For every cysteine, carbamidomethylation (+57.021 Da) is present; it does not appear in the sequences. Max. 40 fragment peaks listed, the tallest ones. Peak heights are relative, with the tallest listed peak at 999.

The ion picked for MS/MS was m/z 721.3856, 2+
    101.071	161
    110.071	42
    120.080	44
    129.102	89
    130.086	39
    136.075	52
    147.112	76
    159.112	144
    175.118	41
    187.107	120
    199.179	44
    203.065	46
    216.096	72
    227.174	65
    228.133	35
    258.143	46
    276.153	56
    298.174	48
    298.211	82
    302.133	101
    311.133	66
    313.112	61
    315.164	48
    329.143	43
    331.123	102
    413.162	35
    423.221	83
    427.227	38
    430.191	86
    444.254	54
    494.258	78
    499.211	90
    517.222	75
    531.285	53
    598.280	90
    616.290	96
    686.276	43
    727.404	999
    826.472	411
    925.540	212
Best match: SVDSQVVPVSPATR
Est. probability: 99%
Runners-up: nothing close
Modified residues: none
Formula: C61H104N18O22
Mass error: -0.4 ppm
Share of listed intensity explained: 75%
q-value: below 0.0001
Observed mass: 1440.757 Da
Order taken from the database: S1-V2, S4-Q5, P8-V9, P11-T13
Fragment ions:
- y1, 175.118
- y4, 444.254
- y5, 531.285
- y7, 727.404
- y8, 826.472
- y9, 925.540
- b2, 187.107
- b3, 302.133
- b5, 517.222
- b6, 616.290
- y4-NH3, 427.227
- b5-H2O, 499.211
- b6-H2O, 598.280
- a2, 159.112
- DS internal, 203.065
- SQ internal, 216.096
- QV internal, 228.133
- DSQ-H2O internal, 313.112
- SQV internal, 315.164
- DSQ internal, 331.123
- VDSQ internal, 430.191
- imm Q, 101.071

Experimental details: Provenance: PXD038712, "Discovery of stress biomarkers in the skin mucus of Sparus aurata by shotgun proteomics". This sample is of Sparus aurata origin. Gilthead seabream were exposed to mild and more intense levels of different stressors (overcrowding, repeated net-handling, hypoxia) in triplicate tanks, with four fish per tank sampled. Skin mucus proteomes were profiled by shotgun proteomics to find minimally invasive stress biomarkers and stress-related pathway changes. The sample: material: skin mucus; treatment: hypoxia. Digestion protease: trypsin. The experiment used Q Exactive as its mass spectrometer.